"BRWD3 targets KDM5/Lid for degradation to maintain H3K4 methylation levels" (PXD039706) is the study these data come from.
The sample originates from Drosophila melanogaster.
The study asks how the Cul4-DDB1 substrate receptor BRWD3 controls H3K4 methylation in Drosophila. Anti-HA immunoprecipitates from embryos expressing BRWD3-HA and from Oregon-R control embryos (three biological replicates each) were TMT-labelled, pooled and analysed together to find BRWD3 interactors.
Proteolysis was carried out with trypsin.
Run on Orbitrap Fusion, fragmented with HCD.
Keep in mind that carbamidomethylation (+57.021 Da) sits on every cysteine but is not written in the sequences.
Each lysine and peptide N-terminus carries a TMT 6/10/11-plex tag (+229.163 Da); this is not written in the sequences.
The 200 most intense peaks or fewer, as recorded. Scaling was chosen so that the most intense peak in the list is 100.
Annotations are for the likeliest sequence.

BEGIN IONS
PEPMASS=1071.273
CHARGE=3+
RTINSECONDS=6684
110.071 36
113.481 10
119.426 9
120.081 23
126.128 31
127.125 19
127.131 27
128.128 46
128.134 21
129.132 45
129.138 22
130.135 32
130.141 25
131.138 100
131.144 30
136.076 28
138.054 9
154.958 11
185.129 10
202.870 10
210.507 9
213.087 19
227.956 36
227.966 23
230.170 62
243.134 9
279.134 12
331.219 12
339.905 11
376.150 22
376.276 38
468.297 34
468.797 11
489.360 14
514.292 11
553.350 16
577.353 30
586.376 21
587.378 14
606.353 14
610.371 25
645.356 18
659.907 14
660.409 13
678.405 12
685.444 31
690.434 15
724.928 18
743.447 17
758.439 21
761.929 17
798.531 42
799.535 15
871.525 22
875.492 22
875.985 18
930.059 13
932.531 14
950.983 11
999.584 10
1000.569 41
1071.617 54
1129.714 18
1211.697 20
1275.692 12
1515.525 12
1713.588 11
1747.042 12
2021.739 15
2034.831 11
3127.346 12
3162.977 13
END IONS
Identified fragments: y1 +K = 376.28 | y3 +SN = 577.35 | y4 +I = 690.43 | y9 = 1275.69 | b1 +T = 331.22 | b4 +IAA = 586.38 | b5 +V = 685.44 | b6 +L = 798.53 | b7^2 +H = 468.30 | b9^2 +LG = 553.35 | b10^2 +N = 610.37 | b11^2 +V = 659.91 | imm H = 110.07 | imm F = 120.08 | intact tag = 230.17 | tag reporter = 126.13 | tag reporter = 127.13 | tag reporter = 127.13 | tag reporter = 128.13 | tag reporter = 128.13 | tag reporter = 129.13 | tag reporter = 129.14 | tag reporter = 130.14 | tag reporter = 130.14 | tag reporter = 131.14 | tag reporter = 131.14 | b7^2 isotope = 468.80 | b4 isotope = 587.38 | b11^2 isotope = 660.41 | b6 isotope = 799.54
Candidates:
* TIAAVLHLGNVEFQTIEDELVISNK (confidence 0.99)
Molecular formula: C139[13C]8H241N33[15N]2O44; Theoretical neutral mass: 3210.7906 Da; Explained intensity: 55%; Bonds covered: 12 of 24; Protein match: Unconventional myosin ID (Myo31DF, Q23978); Protein positions: 266-290; Protein's organism: Drosophila melanogaster; Neutral mass: 3210.797 Da